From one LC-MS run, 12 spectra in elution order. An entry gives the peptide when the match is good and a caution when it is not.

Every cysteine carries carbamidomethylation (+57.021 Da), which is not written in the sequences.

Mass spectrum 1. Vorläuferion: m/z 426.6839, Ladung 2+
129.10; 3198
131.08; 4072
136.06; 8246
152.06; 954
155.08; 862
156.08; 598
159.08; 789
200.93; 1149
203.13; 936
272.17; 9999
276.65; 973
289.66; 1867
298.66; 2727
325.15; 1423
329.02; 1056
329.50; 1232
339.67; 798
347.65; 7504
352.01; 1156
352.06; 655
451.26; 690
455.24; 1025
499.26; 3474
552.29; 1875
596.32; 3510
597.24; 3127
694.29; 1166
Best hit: SAPGTS(+79.97)PR
Confidence in the match: good
Also possible: nothing close
Elemental formula: C31H54N11O15P
Calculated monoisotopic mass: 851.3538 Da
Bonds covered: 3 of 7
Annotated peaks: a2 (131.08), int(PG) (155.08), b2 (159.08), y2 (272.17), y6-98(2+) (298.66), y6(2+) (347.65), y5-98 (499.26), y6-98 (596.32), y5 (597.24), y6 (694.29)

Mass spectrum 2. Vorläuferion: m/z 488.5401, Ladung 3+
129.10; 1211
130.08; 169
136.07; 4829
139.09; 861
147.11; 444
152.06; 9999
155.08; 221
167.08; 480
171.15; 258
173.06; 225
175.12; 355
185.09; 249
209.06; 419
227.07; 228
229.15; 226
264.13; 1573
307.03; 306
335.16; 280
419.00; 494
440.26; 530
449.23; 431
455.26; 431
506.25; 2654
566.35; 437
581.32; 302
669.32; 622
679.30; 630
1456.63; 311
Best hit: S(+79.97)PPSTGSTYGSSQK
Confidence in the match: fair
Also possible: SPPS(+79.97)TGSTYGSSQK (speculative); SPPSTGS(+79.97)TYGSSQK (speculative)
Annotated peaks for the leading candidate: y1-18 (129.10), Y immonium (136.07), y1 (147.11), b2-98 (167.08), b3-98 (264.13), y6(2+) (335.16), y4 (449.23), y5 (506.25), y6 (669.32)

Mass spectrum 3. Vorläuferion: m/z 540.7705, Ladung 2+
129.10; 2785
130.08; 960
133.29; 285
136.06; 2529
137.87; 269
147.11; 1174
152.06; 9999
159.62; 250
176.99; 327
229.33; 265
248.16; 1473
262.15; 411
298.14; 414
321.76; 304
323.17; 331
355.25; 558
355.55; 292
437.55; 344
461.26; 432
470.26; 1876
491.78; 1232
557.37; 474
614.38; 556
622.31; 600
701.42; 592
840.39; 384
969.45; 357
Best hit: T(+79.97)PTSGPVITK
Confidence in the match: good
Also possible: TPT(+79.97)SGPVITK (speculative)
Elemental formula: C44H78N11O18P
Calculated monoisotopic mass: 1079.5264 Da
Bonds covered: 5 of 9
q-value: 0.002
Annotated peaks for the leading candidate: y1-18 (129.10), y1-17 (130.08), y1 (147.11), y2 (248.16), precursor-98(2+) (491.78), y5 (557.37), y6 (614.38), b7-98 (622.31), y7 (701.42)

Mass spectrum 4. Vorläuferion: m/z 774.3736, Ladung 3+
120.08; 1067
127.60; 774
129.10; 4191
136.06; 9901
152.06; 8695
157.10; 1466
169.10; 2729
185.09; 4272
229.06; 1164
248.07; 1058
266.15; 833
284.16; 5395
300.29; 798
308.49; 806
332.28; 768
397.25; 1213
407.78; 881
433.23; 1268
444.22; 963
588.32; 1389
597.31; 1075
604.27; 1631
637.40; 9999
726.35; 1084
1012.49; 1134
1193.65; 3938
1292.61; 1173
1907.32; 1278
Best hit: SPVLSNTTTEPASTMS(+79.97)PPPAKK
Confidence in the match: tentative
Also possible: SPVLSNTTTEPAST(+79.97)MSPPPAKK (speculative); SPVLSNTTTEPAS(+79.97)TMSPPPAKK (speculative)
Annotated peaks for the leading candidate: y1-18 (129.10), a2 (157.10), b2 (185.09), b3-18 (266.15), b3 (284.16), b4 (397.25), y12-98(2+) (597.31), y6 (637.40), b10-18 (1012.49), y12-98 (1193.65)

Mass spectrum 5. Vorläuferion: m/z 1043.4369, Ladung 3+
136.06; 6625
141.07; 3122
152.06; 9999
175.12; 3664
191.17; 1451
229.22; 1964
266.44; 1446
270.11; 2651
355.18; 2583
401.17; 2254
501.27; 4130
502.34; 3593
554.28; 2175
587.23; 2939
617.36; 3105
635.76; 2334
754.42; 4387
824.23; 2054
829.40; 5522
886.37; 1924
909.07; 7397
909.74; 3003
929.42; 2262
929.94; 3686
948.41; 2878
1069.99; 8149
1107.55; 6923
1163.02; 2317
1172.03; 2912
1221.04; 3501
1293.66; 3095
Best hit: GTEPSTDGETS(+79.97)EAESNYSVSEHHDTILR
Confidence in the match: tentative
Also possible: GTEPSTDGET(+79.97)SEAESNYSVSEHHDTILR (speculative); GT(+79.97)EPSTDGETSEAESNYSVSEHHDTILR (speculative)
Annotated peaks for the leading candidate: b2-18 (141.07), y1 (175.12), b3-18 (270.11), int(PSTD) (401.17), y4 (502.34), y9(2+) (554.28), int(PSTDGE) (587.23), y5 (617.36), y6 (754.42), y14(2+) (829.40), y9 (1107.55), y21-98(2+) (1172.03), y11 (1293.66)

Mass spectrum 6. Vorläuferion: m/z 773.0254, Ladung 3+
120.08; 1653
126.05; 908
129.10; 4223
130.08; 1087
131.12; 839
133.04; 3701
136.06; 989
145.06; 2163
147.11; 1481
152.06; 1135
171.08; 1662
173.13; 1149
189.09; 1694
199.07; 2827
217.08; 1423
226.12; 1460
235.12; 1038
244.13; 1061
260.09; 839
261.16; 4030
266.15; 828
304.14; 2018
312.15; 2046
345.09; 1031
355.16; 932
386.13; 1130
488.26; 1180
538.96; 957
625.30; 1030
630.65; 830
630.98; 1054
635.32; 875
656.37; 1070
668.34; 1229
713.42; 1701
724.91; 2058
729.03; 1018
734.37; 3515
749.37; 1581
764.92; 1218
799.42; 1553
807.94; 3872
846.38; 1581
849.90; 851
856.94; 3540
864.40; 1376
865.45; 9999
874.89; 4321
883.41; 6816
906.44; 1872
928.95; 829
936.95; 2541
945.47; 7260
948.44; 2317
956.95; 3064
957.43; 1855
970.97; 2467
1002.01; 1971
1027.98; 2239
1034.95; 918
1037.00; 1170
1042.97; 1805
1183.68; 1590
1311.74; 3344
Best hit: ESLCDS(+79.97)PHQNLSRPLLENK
Confidence in the match: firm
Also possible: nothing close
Elemental formula: C93H154N29O36PS
Calculated monoisotopic mass: 2316.0570 Da
Bonds covered: 7 of 18
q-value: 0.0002
Annotated peaks: y1-18 (129.10), y1-17 (130.08), C(cam) immonium (133.04), y1 (147.11), a2 (189.09), b2-18 (199.07), b2 (217.08), int(PH) (235.12), y2-17 (244.13), y2 (261.16), b3-18 (312.15), y11(2+) (656.37), y6 (713.42), y12(2+) (724.91), y13-17(2+) (764.92), y14-98(2+) (807.94), y15-98(2+) (865.45), y16-98(2+) (945.47), y17-98(2+) (1002.01), b18-98(2+) (1037.00), y10 (1183.68), y11 (1311.74)

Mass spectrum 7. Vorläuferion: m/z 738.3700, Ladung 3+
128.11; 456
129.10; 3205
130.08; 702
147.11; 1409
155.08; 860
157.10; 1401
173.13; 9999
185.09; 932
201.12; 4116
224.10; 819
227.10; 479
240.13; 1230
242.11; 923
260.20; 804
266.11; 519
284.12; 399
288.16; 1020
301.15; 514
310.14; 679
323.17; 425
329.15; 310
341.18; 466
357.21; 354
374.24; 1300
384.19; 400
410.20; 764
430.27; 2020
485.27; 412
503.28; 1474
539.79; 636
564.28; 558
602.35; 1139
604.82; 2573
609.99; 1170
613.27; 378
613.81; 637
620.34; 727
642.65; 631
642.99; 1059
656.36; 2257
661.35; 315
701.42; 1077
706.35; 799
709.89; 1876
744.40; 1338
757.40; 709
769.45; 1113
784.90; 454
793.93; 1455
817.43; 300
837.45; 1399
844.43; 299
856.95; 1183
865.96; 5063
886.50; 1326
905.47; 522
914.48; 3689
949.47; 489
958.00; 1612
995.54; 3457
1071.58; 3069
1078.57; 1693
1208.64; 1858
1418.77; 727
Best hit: TVSPGSVS(+79.97)PIHGQGQVVENLK
Confidence in the match: firm
Also possible: nothing close
Elemental formula: C92H154N27O34P
Calculated monoisotopic mass: 2212.0889 Da
Bonds covered: 12 of 20
Annotated peaks: y1-18 (129.10), y1-17 (130.08), y1 (147.11), int(PG) (155.08), int(SP-28) (157.10), a2 (173.13), int(SP) (185.09), b2 (201.12), int(SPG-18) (224.10), int(SPG) (242.11), y2 (260.20), b3 (288.16), int(SPGS) (329.15), int(VSPG) (341.18), y3-17 (357.21), y3 (374.24), y4-18 (485.27), y4 (503.28), y5 (602.35), y11(2+) (604.82), y18(3+) (642.65), y18(3+) iso1 (642.99), y6 (701.42), y13(2+) (709.89), y14-98(2+) (744.40), b16-98(2+) (757.40), y15-98(2+) (793.93), y16-98(2+) (837.45), y17-98(2+) (865.96), y8 (886.50), y18-98(2+) (914.48), y19-98(2+) (958.00), y10 (1071.58), y11 (1208.64), y13 (1418.77)

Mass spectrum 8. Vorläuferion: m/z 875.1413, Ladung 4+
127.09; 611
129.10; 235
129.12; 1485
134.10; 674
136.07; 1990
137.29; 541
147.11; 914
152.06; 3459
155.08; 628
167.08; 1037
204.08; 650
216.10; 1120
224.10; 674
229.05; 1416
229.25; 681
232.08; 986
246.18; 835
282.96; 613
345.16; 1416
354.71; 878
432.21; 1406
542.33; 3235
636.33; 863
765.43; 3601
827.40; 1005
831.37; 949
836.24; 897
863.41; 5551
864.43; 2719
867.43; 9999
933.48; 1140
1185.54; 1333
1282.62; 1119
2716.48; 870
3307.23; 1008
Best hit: SRPEAVSHPLNTVTEDMYTNGS(+79.97)PAPGS(+79.97)PAQVK
Confidence in the match: tentative
Also possible: SRPEAVSHPLNTVTEDMYT(+79.97)NGSPAPGS(+79.97)PAQVK (speculative)
Annotated peaks for the leading candidate: int(PG-28) (127.09), y1-18 (129.10), R immonium (129.12), y1 (147.11), int(PG) (155.08), int(NT) (216.10), y2 (246.18), y8(2+) (432.21), y5 (542.33), b12-18(2+) (636.33), y8-98 (765.43), y8 (863.41), b8 (864.43), b16(2+) (867.43)

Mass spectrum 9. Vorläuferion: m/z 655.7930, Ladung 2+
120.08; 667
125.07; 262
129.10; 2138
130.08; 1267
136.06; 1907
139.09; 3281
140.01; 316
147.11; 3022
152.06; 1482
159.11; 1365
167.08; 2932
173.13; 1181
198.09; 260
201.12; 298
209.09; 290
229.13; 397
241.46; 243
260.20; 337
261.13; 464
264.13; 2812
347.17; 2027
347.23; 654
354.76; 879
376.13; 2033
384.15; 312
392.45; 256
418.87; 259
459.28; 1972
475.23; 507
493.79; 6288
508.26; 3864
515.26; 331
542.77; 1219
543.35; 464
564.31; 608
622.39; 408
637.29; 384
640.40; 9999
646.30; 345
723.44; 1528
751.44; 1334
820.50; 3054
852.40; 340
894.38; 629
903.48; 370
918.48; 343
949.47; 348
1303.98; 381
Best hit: GAS(+79.97)PPT(+79.97)PPVSIK
Confidence in the match: firm
Also possible: nothing close
Elemental formula: C52H89N13O22P2
Calculated monoisotopic mass: 1309.5720 Da
Bonds covered: 7 of 11
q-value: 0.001
Annotated peaks: y1-18 (129.10), y1-17 (130.08), y1 (147.11), int(SI-28) (173.13), b3-98 (198.09), int(SI) (201.12), y2 (260.20), y3 (347.23), int(PPT(+79.97)) (376.13), y9-98(2+) (459.28), y9(2+) (508.26), y10-98(2+) (542.77), y5 (543.35), y6-18 (622.39), y6 (640.40), y7-98 (723.44), y8-98 (820.50), y8 (918.48)

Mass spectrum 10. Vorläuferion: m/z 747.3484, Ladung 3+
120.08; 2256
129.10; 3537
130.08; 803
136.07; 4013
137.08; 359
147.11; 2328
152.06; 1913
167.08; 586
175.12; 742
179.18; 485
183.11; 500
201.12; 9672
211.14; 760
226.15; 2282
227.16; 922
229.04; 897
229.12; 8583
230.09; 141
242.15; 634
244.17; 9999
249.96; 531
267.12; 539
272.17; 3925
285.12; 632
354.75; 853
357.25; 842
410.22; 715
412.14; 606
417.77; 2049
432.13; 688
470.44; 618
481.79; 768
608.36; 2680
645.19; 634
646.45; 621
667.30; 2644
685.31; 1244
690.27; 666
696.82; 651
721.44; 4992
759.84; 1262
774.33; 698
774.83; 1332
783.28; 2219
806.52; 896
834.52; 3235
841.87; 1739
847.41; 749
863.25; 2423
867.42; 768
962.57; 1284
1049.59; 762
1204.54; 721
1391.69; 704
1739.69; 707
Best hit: GSRPPLILQSQS(+79.97)LPCSS(+79.97)PR
Confidence in the match: fair
Also possible: GSRPPLILQSQS(+79.97)LPCS(+79.97)SPR (speculative); GSRPPLILQSQSLPCS(+79.97)S(+79.97)PR (speculative)
Annotated peaks for the leading candidate: y1 (175.12), y2 (272.17), b8(2+) (417.77), b9(2+) (481.79), b6 (608.36), y6-98 (685.31), b7 (721.44), y6 (783.28), a8 (806.52), b8 (834.52), b9 (962.57), b10 (1049.59)

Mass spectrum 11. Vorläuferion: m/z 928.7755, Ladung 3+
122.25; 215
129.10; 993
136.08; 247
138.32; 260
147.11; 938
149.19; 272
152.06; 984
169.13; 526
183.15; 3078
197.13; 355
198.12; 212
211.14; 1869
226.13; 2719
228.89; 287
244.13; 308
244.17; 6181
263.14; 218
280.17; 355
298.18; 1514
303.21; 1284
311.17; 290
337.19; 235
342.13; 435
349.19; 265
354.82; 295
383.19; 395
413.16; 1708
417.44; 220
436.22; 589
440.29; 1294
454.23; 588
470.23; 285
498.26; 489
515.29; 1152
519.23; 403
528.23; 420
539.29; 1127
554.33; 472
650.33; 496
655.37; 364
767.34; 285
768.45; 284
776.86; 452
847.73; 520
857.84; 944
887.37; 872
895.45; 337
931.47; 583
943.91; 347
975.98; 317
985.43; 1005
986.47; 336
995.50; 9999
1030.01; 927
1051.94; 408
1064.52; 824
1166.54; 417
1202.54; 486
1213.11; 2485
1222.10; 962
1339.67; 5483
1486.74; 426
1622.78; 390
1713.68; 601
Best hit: GSVPLSSS(+79.97)PPATHFPDETEITNPVPK
Confidence in the match: good
Also possible: nothing close
Elemental formula: C120H187N30O44P
Calculated monoisotopic mass: 2783.3055 Da
Bonds covered: 10 of 25
Annotated peaks: y1-18 (129.10), y1 (147.11), int(VP-28) (169.13), int(PL-28) (183.15), int(VP) (197.13), int(PL) (211.14), b3 (244.13), y2 (244.17), int(PLS-18) (280.17), int(PLS) (298.18), int(NPV) (311.17), int(PDE) (342.13), y4 (440.29), y5 (554.33), y6 (655.37), y7 (768.45), y23(3+) (847.73), y18(2+) (995.50), y19-98(2+) (1030.01), b24-98(2+) (1222.10), y12 (1339.67), y13 (1486.74)

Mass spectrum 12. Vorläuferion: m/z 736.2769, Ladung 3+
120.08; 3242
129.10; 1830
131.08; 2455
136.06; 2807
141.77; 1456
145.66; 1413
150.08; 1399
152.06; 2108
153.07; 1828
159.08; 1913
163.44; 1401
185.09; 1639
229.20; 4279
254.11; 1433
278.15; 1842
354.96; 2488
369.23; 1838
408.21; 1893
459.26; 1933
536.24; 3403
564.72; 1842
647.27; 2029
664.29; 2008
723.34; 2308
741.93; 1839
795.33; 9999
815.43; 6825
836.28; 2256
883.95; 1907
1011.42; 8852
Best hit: SATLS(+79.97)STES(+79.97)TASEMQEEMK
Confidence in the match: speculative
Also possible: SATLS(+79.97)S(+79.97)TESTASEMQEEMK (speculative); SAT(+79.97)LSSTES(+79.97)TASEMQEEMK (speculative); SATLSS(+79.97)TES(+79.97)TASEMQEEMK (speculative)
Annotated peaks for the leading candidate: y1-18 (129.10), a2 (131.08), b2 (159.08), y2 (278.15), y4 (536.24), y5-17 (647.27), y5 (664.29), y6 (795.33), y8 (1011.42)

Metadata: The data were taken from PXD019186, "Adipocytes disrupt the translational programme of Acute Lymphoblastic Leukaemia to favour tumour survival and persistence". organism=Homo sapiens. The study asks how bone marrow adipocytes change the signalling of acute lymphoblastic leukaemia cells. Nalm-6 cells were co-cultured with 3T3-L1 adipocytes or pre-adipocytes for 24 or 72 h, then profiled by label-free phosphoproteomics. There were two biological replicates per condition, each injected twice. The peptides result from digestion with trypsin. MS instrument: Q Exactive.